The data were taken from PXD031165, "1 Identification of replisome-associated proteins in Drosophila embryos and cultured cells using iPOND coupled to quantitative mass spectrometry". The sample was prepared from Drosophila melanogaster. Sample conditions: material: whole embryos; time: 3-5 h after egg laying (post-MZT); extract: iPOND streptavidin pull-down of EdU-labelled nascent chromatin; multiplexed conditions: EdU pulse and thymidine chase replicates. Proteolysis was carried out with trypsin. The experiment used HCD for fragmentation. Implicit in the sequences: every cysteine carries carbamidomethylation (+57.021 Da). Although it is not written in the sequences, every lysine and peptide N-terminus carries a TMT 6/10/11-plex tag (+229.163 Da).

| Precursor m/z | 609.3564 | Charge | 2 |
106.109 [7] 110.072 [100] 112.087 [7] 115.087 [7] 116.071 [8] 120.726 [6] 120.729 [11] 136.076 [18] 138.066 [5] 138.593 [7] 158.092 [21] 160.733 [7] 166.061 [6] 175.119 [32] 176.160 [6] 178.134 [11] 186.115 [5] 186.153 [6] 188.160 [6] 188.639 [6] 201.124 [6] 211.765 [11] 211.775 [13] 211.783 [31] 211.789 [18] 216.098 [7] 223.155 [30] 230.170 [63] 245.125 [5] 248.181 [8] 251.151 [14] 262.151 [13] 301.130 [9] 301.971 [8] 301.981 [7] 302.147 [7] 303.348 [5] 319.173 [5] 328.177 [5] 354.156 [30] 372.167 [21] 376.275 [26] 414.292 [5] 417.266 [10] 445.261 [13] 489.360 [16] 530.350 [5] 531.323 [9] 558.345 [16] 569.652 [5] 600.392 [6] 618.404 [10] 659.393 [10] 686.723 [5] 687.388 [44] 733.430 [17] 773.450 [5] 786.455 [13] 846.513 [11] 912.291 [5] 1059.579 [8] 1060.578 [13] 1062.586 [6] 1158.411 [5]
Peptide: GSAIEVIGSR
Reliability: 99%
Chemical formula: C49[13C]4H93N14[15N]O17
Monoisotopic mass: 1216.6978 Da
Explained intensity: 32%
Bond coverage: 7 of 9
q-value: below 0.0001
Precursor neutral mass: 1216.698 Da
Order not fixed by the main ion series: G1-A3
Peak labels:
175.119,y1+
262.151,y2+
319.173,y3+
531.323,y5+
773.450,y7+
445.261,b3+
558.345,b4+
687.388,b5+
786.455,b6+
158.092,y1-NH3+
245.125,y2-NH3+
302.147,y3-NH3+
417.266,a3+
530.350,a4+
659.393,a5+
112.087,immonium R-NH3
230.170,cleaved tag